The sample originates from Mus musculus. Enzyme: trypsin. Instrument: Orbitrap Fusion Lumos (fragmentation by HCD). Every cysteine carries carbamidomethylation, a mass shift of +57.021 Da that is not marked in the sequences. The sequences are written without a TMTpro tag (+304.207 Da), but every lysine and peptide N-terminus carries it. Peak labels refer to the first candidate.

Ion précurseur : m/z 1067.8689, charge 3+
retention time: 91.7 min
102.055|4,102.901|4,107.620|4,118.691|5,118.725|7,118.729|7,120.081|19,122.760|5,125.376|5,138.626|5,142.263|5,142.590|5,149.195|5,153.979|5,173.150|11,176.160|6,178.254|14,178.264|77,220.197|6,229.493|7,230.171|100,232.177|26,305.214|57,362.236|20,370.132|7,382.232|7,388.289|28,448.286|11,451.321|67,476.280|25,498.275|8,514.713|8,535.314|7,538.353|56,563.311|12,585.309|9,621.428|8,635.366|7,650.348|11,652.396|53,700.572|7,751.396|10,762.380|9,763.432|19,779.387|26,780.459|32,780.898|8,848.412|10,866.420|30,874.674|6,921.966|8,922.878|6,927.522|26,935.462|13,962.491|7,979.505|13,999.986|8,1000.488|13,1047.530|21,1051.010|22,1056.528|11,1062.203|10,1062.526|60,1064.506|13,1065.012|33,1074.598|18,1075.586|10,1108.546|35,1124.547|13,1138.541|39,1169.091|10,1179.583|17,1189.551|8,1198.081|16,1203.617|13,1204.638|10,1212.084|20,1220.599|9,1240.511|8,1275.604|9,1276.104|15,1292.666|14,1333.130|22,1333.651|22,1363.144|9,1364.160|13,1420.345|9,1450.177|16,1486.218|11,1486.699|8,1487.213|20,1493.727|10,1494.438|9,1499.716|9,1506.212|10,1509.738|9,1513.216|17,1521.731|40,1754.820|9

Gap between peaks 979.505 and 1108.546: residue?
The spacing comes out at 129.041. That corresponds to glutamate (E), residue mass 129.043.

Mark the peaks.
{"451.321": "y1", "538.353": "y2", "652.396": "y3", "780.459": "y4", "927.522": "y5", "1074.598": "y6", "1047.530": "y14++", "362.236": "b1", "476.280": "b2", "563.311": "b3", "650.348": "b4", "779.387": "b5", "866.420": "b6", "979.505": "b7", "1108.546": "b8", "1179.583": "b9", "1292.666": "b10", "935.462": "b14++", "999.986": "b15++", "1064.506": "b16++", "1275.604": "b19++", "635.366": "y3-NH3", "763.432": "y4-NH3", "848.412": "b6-H2O", "780.898": "b12-NH3++", "448.286": "a2", "535.314": "a3", "751.396": "a5", "102.055": "immonium E", "120.081": "immonium F", "305.214": "intact tag", "1000.488": "b15++ isotope", "1065.012": "b16++ isotope", "1276.104": "b19++ isotope"}

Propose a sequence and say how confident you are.
GNSSESIEAIREYEEEFFQNSK
Est. probability: 0.99

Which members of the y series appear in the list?
y1, y2, y3, y4, y5, y6 and y14.

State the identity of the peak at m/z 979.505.
The peak at m/z 979.505 is assigned to b7, which represents the first 7 residues (GNSSESI), charge 1+.

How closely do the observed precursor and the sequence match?
The expected m/z is 1067.8659, making the error +2.8 ppm.